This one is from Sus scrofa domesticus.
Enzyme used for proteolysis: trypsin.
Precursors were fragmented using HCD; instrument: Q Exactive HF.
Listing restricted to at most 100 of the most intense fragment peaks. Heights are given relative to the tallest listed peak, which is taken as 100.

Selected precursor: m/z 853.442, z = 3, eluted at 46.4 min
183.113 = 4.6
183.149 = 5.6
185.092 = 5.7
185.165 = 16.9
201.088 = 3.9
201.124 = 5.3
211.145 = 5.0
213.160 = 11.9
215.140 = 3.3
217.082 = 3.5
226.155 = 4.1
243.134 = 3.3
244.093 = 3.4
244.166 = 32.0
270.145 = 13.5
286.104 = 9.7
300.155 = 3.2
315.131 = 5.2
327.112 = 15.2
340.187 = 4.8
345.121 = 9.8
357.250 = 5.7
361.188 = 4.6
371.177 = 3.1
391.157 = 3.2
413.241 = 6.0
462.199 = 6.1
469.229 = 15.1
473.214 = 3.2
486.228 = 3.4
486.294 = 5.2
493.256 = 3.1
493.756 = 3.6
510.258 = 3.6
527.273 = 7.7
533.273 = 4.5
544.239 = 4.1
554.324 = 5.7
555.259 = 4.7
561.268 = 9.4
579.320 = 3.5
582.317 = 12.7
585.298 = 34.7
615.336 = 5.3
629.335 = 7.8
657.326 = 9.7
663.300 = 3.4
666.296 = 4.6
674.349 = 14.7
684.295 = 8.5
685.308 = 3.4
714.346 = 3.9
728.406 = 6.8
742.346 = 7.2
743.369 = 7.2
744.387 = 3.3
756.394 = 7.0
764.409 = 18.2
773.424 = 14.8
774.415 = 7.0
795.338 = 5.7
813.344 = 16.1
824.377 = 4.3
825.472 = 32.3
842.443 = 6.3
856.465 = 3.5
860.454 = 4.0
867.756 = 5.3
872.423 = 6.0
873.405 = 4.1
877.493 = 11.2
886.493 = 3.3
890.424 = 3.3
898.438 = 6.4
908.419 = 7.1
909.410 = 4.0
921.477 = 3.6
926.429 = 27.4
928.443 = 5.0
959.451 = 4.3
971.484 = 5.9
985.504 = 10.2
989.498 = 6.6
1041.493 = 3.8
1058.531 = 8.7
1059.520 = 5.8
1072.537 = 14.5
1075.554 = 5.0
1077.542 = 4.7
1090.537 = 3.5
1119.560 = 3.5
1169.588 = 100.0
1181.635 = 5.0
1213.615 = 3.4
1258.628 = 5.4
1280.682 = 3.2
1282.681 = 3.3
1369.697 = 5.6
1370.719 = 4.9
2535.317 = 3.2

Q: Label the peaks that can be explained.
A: internal-SL-H2O at 183.113, internal-IP-CO at 183.149, internal-PS at 185.092, a2 at 185.165, internal-AE at 201.088, internal-SL at 201.124, internal-IP at 211.145, b2 at 213.160, internal-LE-CO at 215.140, internal-SE at 217.082, y2-H2O at 226.155, internal-LE at 243.134, internal-EN at 244.093, y2 at 244.166, internal-VAE at 300.155, internal-AEN at 315.131, internal-PSC[+57.0215]-H2O at 327.112, internal-PLE at 340.187, internal-PSC[+57.0215] at 345.121, y3 at 357.250, internal-NFV at 361.188, internal-C[+57.0215]PL at 371.177, b4 at 413.241, internal-AENF at 462.199, internal-PLEE at 469.229, y4 at 486.294, y8++ at 493.256, y8++ 13C at 493.756, b5-NH3 at 510.258, internal-PSC[+57.0215]PL at 555.259, internal-PLEEL at 582.317, y10++ at 585.298, y5 at 615.336, b6-NH3 at 657.326, b6 at 674.349, b7-NH3 at 756.394, b7 at 773.424, y7 at 825.472, b8-H2O at 842.443, b8 at 860.454, b9-H2O at 971.484, y8 at 985.504, b9 at 989.498, y9 at 1072.537, y10 at 1169.588, b12-H2O at 1258.628, y11 at 1282.681, y12 at 1369.697

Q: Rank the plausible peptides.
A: LVAENFVSESLSIPSC[+57.0215]PLEELPK [high]

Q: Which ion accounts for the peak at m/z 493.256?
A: You are looking at y8++ at m/z 493.256, which corresponds to the last 8 residues (CPLEELPK), charge 2+.

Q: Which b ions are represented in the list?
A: b2, b4, b6, b7, b8 and b9.